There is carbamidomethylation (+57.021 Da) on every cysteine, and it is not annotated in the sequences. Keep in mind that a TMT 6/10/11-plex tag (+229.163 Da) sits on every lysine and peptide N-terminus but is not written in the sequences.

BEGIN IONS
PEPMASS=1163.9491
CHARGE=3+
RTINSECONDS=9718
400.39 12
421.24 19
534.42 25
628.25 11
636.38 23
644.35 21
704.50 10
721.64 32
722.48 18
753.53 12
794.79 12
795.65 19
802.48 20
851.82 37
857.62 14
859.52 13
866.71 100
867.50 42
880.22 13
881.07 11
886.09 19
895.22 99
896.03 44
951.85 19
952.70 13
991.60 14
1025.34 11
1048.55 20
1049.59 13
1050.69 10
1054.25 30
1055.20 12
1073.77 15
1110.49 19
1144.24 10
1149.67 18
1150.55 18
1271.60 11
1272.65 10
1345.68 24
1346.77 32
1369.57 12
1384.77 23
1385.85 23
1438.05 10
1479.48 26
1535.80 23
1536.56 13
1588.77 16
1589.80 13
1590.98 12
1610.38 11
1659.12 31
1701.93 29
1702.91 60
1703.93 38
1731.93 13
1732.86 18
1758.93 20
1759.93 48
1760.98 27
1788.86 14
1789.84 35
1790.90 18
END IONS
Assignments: 421.24 = y3 | 534.42 = y4 | 704.50 = y6 | 991.60 = y9 | 1048.55 = y10 | 1149.67 = y11 | 1345.68 = y13 | 753.53 = y14++ | 1731.93 = y16 | 866.71 = y16++ | 1788.86 = y17 | 895.22 = y17++ | 951.85 = y18++ | 1025.34 = y19++ | 1110.49 = y21++ | 400.39 = b2 | 644.35 = b4 | 802.48 = b6 | 859.52 = b7 | 1271.60 = b11 | 636.38 = b11++ | 1384.77 = b12 | 721.64 = b13++ | 1588.77 = b14 | 1701.93 = b15 | 1758.93 = b16 | 880.22 = b16++ | 857.62 = y16-H2O++ | 886.09 = y17-H2O++ | 1049.59 = y10 M+1 | 1272.65 = b11 M+1 | 1385.85 = b12 M+1 | 1589.80 = b14 M+1
Interpretation: GLPFSAGPTDVLGFLGPECPVTGGTEGLLFVR
Est. probability: 99%
Modifications: only the fixed ones | Elemental formula: C157[13C]4H250N37[15N]O46S | Calculated monoisotopic mass: 3488.8217 Da | Precursor mass error: +1.1 ppm | Intensity explained: 51% | Backbone bonds with an ion: 18 of 31 | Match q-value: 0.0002 | Protein: Epithelial splicing regulatory protein 2 (ESRP2, Q9H6T0) | Neutral mass: 3488.825 Da

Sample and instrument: The biological source of the sample is Homo sapiens. Sample conditions: fraction: 2. The protein sample was treated with trypsin for digestion. The instrument in this experiment was Orbitrap Fusion Lumos; ions were fragmented by CID. Fragment masses are of low resolution, good to about 0.5 m/z.